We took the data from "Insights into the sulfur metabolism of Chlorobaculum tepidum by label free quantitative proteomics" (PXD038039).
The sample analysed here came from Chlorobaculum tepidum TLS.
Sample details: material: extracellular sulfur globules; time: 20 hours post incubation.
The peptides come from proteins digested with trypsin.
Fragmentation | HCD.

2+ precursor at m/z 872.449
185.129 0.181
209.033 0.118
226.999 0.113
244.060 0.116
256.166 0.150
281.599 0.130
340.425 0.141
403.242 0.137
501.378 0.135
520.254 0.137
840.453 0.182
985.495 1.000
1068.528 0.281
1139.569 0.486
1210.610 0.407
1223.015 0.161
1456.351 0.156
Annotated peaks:
985.495  b10
1139.569  y11-CH4SO
1210.610  y12-CH4SO
1068.528  b11-H2O
840.453  precursor-CH4SO 2+
185.129  b2
256.166  b3
Potential peptides:
1. LAATLAAM(ox)PETTPVADR [60%]